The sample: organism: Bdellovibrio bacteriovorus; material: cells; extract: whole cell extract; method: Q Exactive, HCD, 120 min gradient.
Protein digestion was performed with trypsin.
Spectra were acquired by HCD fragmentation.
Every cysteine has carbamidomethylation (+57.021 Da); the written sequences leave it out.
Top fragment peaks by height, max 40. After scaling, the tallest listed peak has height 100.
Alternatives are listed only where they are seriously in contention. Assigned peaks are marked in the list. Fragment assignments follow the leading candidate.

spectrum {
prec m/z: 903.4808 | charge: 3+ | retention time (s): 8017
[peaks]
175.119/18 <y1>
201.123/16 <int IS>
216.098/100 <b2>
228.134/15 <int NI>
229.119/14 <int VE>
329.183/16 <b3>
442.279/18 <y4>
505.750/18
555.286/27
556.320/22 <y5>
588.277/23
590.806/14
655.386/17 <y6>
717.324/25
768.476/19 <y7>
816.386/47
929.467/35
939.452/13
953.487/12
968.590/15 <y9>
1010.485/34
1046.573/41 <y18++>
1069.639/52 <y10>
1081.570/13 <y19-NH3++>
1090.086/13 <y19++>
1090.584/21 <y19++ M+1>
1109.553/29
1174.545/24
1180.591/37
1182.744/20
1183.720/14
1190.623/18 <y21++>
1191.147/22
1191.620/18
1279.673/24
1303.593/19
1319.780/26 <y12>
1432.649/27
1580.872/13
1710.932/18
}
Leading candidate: TNISNSPWVENFHITSLLVNPLGR (0.99)
PTMs: none | Precursor error: +4.6 ppm | Explained intensity: 47% | Bonds covered: 12 of 23 | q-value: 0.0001 | Protein match: Uncharacterized protein (Bd2498, Q6MKA8) | Order not shown by the fragments: T1-N2, S4-N5, P7-F12, H13-I14, S16-L17, P21-G23